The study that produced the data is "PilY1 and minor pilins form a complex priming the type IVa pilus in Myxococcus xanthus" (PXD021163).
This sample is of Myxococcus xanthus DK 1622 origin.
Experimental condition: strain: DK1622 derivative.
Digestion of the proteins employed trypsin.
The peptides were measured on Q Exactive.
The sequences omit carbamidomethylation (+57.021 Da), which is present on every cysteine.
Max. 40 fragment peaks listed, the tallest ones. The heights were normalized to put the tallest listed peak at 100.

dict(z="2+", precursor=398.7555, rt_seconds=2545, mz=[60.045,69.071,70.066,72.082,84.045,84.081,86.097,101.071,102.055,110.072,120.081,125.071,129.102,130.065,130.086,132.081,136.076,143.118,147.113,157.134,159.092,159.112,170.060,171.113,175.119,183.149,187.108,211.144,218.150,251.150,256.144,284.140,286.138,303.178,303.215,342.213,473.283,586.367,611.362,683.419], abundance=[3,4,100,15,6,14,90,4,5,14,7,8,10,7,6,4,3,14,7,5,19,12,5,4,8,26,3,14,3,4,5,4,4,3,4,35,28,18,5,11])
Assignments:
- 175.119: y(1)
- 303.178: y(3)
- 473.283: y(5)
- 586.367: y(6)
- 683.419: y(7)
- 342.213: y(7)(2+)
- 211.144: b(2)
- 183.149: a(2)
- 143.118: LG-CO internal
- 171.113: LG internal
- 70.066: imm. P
- 86.097: imm. L/I
Candidate sequences:
1. IPLGLGAR - very likely
Elemental formula: C36H65N11O9
Monoisotopic mass: 795.4967 Da
Backbone bonds with an ion: 5 of 7
Taxon: Myxococcus xanthus
Stretches of unproven order: G4-L5, G6-A7